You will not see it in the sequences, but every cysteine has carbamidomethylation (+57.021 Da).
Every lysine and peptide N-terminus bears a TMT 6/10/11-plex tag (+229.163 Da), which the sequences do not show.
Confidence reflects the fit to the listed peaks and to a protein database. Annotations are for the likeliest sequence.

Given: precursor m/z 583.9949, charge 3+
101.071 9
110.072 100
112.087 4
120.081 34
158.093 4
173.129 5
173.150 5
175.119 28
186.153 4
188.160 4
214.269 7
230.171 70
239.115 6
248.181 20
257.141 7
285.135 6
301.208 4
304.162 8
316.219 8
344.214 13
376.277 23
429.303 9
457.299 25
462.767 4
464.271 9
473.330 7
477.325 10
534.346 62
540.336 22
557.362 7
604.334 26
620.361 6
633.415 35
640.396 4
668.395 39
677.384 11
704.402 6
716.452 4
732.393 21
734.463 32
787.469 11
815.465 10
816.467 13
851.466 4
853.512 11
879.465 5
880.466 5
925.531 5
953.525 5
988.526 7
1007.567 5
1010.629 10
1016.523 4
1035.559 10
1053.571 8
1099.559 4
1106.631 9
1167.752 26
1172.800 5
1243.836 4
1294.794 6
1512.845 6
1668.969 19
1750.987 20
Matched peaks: {"101.071": "imm Q", "110.072": "imm H", "120.081": "imm F", "230.171": "intact tag", "239.115": "int(HT)", "257.141": "int(FH-CO)", "285.135": "int(FH)", "316.219": "a1+", "344.214": "b1+", "376.277": "y1+", "429.303": "a2+", "457.299": "b2+", "477.325": "y2+", "534.346": "y3+", "540.336": "b3-CH4SO+", "604.334": "b3+", "633.415": "y4+", "668.395": "b4-CH4SO+", "704.402": "a4+", "716.452": "y5-H2O+", "732.393": "b4+", "734.463": "y5+", "815.465": "b5-CH4SO+", "851.466": "a5+", "853.512": "y6-H2O+", "879.465": "b5+", "880.466": "b5+ 13C", "988.526": "a6+", "1016.523": "b6+", "1053.571": "b7-CH4SO+", "1099.559": "b7-H2O+"}
Top candidate: NLM(ox)QFHTVGTK
Reliability: 99%
Calculated monoisotopic mass: 1748.9649 Da
Mass error: -1.2 ppm
Intensity explained: 68%
From protein: ATP-dependent RNA helicase DHX30 (DHX30, Q7L2E3)
Location: 264-274
Species: Homo sapiens
Measured neutral mass: 1748.963 Da
Residues the ladder does not order: none

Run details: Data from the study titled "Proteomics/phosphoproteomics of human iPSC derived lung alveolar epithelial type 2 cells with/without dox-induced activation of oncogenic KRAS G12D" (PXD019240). Organism of origin: Homo sapiens. Sample details: strain: iPSC line with NKX2-1 GFP and SFTPC tdTomato reporters; material: iPSC-derived alveolar epithelial type 2 cells; genotype: doxycycline-inducible KRAS G12D in AAVS1; extract: whole proteome; tmt mix: doxycycline vs vehicle. Cleavage enzyme: trypsin. The instrument in this experiment was Q Exactive HF-X. Fragments with a clear isotope pattern were recalculated as singly charged ions.